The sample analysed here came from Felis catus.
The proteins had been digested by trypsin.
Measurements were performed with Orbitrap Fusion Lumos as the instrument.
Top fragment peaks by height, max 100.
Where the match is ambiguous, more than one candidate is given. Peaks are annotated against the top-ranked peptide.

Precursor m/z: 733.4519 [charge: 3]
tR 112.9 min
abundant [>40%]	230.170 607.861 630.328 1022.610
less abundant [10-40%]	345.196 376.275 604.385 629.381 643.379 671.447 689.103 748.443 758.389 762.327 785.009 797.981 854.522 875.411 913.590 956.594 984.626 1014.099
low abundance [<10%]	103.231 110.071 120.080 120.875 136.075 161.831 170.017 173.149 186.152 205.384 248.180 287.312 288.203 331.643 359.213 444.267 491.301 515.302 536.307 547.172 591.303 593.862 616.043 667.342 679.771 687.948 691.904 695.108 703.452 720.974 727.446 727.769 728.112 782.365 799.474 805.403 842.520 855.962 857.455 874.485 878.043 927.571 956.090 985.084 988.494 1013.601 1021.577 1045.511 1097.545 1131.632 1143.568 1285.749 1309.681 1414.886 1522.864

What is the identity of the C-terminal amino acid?
Aspartate, i.e. D.

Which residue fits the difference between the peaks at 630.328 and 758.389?
Observed difference: 128.061. Matching residue: glutamine (Q). Residue mass: 128.059.

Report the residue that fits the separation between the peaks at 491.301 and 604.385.
The step is 113.084; leucine or isoleucine (L/I) has residue mass 113.084 and matches it.

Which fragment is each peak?
- y2, 491.301
- y3, 604.385
- y4, 703.452
- y6, 913.590
- y7, 984.626
- y8(2+), 671.447
- y9(2+), 720.974
- y10(2+), 785.009
- y11(2+), 842.520
- y12(2+), 878.043
- y13(2+), 927.571
- b1, 345.196
- b2, 444.267
- b3, 515.302
- b4, 630.328
- b5, 758.389
- b6, 857.455
- b7(2+), 607.861
- b8, 1285.749
- b8(2+), 643.379
- b9(2+), 691.904
- b10(2+), 748.443
- b11(2+), 797.981
- b12(2+), 854.522
- precursor-18(3+), 727.446
- precursor-17(3+), 727.769
- intact tag, 230.170

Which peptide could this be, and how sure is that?
- [TMT6plex]-DVADQVK[TMT6plex]APLVLK[TMT6plex]D (prob. 0.99)

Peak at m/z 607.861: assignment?
The ion at m/z 607.861 is b7(2+), corresponding to the first 7 residues (DVADQVK), charge 2+.

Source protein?
DJ-1/PfpI domain-containing protein (PARK7, A0ABI7ZWL6), residues 156 to 169.